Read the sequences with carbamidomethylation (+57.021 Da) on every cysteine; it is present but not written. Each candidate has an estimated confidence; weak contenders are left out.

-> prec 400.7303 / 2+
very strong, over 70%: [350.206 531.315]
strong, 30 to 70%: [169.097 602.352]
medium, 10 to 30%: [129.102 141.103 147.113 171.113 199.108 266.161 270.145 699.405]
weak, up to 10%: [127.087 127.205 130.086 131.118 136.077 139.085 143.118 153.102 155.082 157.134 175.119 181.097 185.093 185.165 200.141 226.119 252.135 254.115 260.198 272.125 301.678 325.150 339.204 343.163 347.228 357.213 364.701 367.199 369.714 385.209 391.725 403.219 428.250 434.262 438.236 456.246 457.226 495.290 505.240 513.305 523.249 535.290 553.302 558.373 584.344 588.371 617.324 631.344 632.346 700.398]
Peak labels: y1 +K 147.113; y2 +I 260.198; y3 +S 347.228; y4 +S 434.262; y5 +P 531.315; y5++ 266.161; y6 +A 602.352; y6++ 301.678; y7 +P 699.405; y7++ 350.206; b2 +TP 199.108; b3 +A 270.145; b4 +P 367.199; y1-H2O 129.102; y1-NH3 130.086; y5-H2O 513.305; y6-H2O 584.344; b2-H2O 181.097; b3-H2O 252.135; b6-H2O 523.249; a2 171.113; a4 339.204; precursor-H2O++ 391.725; internal PA-CO 141.103; internal PA 169.097; internal PS 185.093; internal PSS-H2O 254.115; internal PSS 272.125; internal APSS 343.163; internal PSSI 385.209; internal PAPSSI 553.302
Best candidate: TPAPSSIK
Estimated probability: 99%
Other contenders: -
Molecular formula: C35H61N9O12; Bond coverage: 7 of 7; Neutral mass: 799.446 Da; Order not fixed by the main ion series: none

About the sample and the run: The peptides result from digestion with trypsin. The spectra were recorded with HCD fragmentation.